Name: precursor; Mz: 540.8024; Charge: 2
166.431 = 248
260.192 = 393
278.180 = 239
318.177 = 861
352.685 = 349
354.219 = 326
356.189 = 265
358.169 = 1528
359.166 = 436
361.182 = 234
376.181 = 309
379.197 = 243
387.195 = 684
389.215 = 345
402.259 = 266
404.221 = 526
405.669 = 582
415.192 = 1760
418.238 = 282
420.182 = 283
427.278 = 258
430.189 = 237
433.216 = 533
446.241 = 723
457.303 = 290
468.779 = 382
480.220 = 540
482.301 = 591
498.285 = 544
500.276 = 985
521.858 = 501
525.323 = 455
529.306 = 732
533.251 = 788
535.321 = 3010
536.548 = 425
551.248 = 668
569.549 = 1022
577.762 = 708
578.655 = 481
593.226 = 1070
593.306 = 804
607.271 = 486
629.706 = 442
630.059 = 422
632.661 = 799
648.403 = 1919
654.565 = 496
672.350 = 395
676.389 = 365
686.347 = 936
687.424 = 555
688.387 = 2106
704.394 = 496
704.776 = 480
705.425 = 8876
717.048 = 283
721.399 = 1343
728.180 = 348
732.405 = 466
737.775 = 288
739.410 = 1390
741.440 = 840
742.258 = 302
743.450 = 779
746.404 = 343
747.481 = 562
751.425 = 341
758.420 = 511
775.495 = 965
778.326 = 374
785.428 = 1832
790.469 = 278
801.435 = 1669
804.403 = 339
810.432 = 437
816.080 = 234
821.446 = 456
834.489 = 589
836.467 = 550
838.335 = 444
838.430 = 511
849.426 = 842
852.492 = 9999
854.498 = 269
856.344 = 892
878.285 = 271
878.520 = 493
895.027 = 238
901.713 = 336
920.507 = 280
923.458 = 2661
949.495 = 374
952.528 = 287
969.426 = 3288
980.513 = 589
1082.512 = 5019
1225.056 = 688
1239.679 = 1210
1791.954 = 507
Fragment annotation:
  852.492 y(7)
  705.425 y(6)
  535.321 y(4)
  688.387 y(6)-NH3
  648.403 y(5)
  415.192 b(4)-H2O
  358.169 b(3)-H2O
  318.177 int FGL
  446.241 int GLFQ
  433.216 b(4)
  404.221 int FQK
  821.446 b(7)
  359.166 b(3)-H2O iso1
  260.192 y(2)
  949.495 b(8)
  389.215 int LFQ
  804.403 b(7)-NH3
  376.181 b(3)
  418.238 y(7)-NH3^2+
Assignment: EVFGLFQKL, probability 99%
Modifications: none | Monoisotopic mass: 1079.6015 Da | Cleavages seen: 6 of 8 | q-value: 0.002 | Protein match: Desmoplakin (DSP, P15924) | Precursor neutral mass: 1079.590 Da | Residues the ladder does not order: E1-V2, F6-Q7

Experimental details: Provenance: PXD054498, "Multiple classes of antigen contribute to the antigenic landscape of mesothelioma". Sample species: Homo sapiens. Which protease was used? None; the peptides were measured undigested. MS/MS acquired on Bruker Daltonics timsTOF series.